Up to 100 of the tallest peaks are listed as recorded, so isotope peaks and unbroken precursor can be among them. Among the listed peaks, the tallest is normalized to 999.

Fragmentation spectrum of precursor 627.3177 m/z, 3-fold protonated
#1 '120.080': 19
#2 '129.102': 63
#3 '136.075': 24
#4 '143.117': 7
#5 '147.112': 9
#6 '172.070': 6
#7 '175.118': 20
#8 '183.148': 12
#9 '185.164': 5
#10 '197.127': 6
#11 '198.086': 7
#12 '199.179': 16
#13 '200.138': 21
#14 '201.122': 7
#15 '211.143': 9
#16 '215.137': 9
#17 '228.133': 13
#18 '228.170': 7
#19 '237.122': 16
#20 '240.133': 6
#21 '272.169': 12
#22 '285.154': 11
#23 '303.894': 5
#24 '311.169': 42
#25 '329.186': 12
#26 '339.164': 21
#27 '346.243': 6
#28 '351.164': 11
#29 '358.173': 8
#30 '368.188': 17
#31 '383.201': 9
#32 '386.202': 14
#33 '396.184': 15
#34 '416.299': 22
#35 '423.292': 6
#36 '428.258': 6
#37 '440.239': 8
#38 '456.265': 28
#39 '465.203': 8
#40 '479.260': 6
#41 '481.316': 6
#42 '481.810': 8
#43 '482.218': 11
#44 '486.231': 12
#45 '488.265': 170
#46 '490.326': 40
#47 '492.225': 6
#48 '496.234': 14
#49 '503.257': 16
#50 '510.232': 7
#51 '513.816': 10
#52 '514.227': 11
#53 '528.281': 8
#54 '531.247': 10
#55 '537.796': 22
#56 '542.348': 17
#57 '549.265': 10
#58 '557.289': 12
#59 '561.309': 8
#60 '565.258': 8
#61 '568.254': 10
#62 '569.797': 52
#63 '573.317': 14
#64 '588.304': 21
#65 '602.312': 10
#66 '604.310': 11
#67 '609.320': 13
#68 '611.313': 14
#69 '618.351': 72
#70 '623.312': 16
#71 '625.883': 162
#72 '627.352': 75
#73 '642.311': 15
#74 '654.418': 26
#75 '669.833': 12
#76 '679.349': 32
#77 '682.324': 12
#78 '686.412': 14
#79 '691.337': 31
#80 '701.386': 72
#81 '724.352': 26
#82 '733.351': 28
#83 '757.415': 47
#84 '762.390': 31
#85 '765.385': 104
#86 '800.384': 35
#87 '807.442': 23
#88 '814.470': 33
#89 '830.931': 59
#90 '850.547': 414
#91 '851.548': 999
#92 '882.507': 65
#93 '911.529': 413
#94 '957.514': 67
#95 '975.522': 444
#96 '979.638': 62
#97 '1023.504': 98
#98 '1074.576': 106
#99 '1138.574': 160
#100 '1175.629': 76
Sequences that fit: {"EGGLGNLTYPLM[Oxidation]SDLKR": "90%"}
Calculated mass: 1878.9509 Da | Mass error: -10.5 ppm | Explained intensity: 40% | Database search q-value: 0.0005 | Measured neutral mass: 1878.931 Da
Matched peaks:
- 975.52: y8
- 911.53: y8-CH4SO
- 488.27: y8++
- 1138.57: y9
- 765.39: y6
- 1175.63: y10-CH4SO
- 618.35: y5
- 701.39: y6-CH4SO
- 957.51: y8-H2O
- 569.80: y9++
- 814.47: y7-CH4SO
- 762.39: y13++
- 456.27: y8-CH4SO++
- 724.35: b8-H2O
- 136.08: Y immonium
- 537.80: y9-CH4SO++
- 416.30: y3
- 200.14: y3-NH3++
- 339.16: b4-H2O
- 175.12: y1
- 623.31: b7-H2O
- 396.18: b5-H2O
- 386.20: int GNLT
- 611.31: y10-H2O++
- 228.13: int GGL
- 285.15: int LGN
- 383.20: y6++
- 510.23: b6-H2O
- 479.26: y8-H2O++

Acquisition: Species of origin: Polytomella sp. SAG 198.80. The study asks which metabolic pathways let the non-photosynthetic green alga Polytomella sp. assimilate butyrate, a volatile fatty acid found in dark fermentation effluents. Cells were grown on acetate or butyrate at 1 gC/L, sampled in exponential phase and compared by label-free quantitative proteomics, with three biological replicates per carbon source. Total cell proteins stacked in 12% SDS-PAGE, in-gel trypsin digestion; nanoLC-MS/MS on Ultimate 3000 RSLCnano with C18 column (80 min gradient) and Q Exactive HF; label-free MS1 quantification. Digest: trypsin. The measurements were made on Q Exactive HF.